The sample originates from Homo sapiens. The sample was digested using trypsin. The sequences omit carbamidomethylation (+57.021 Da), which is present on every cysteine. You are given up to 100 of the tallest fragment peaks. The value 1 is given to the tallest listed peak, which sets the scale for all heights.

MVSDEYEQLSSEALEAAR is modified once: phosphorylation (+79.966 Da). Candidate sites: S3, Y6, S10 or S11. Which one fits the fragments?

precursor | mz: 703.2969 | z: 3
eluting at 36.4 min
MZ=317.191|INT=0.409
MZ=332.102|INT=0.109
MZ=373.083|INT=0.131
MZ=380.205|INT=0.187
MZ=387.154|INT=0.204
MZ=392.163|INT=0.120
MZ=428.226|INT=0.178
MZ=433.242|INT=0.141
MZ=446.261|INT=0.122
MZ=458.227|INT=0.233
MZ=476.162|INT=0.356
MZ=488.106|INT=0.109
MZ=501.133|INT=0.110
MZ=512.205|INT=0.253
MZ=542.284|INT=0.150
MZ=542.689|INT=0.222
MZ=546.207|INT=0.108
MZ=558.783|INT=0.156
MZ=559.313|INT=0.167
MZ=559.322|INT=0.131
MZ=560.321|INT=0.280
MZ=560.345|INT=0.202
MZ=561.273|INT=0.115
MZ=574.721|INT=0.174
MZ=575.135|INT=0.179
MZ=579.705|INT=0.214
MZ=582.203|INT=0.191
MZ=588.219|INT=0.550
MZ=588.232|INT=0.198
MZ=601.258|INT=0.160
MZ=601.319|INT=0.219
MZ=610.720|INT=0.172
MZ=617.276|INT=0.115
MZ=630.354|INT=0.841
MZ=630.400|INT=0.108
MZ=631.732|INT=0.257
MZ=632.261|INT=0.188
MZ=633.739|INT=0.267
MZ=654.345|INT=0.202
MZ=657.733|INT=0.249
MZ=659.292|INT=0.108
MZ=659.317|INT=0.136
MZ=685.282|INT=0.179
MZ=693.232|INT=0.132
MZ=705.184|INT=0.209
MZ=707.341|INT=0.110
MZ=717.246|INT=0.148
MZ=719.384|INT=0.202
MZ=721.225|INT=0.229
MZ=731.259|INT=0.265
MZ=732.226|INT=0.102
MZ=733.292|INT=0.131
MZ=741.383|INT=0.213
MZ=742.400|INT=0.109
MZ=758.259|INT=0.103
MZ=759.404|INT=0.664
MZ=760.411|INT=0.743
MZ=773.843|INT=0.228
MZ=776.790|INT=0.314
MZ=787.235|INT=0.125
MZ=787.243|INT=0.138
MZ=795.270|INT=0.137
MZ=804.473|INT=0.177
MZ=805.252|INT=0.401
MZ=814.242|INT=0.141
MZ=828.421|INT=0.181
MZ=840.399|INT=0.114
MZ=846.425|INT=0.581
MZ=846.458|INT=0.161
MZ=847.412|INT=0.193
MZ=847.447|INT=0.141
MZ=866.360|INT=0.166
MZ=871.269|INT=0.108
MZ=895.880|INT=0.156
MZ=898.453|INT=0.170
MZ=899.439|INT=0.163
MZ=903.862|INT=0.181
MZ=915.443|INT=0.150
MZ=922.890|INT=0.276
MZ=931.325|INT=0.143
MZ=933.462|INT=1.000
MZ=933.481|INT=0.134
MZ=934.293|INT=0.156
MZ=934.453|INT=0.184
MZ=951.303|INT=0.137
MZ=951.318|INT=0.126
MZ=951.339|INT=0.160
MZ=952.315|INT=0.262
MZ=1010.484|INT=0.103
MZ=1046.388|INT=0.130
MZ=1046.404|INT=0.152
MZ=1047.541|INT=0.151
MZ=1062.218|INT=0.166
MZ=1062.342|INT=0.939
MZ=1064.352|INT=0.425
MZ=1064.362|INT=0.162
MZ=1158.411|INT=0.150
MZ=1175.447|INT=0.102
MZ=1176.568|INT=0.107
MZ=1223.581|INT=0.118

The modification is located at Y6, i.e. MVSDEY[+79.9663]EQLSSEALEAAR. With the modification on Y6 there is a fit to y13(2+) at 773.843 and y15(2+) at 895.880; with it on S3 there is not. Ion(s) b6 at 805.252, y9 at 933.462 and b8 at 1062.342: match for Y6, no match for S10. Fits Y6, not S11: y8 at 846.425, y9 at 933.462 and b8 at 1062.342.

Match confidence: 0.99
Peak labels:
317.191,y3
559.322,y5
630.354,y6
759.404,y7
380.205,y7(2+)
846.425,y8
933.462,y9
773.843,y13(2+)
895.880,y15(2+)
805.252,b6
934.293,b7
1062.342,b8
1175.447,b9
428.226,y4-H2O
542.284,y5-NH3
741.383,y7-H2O
828.421,y8-H2O
915.443,y9-H2O
458.227,y9-H2O(2+)
787.235,b6-H2O
1158.411,b9-NH3
488.106,int. DEY[+79.9663]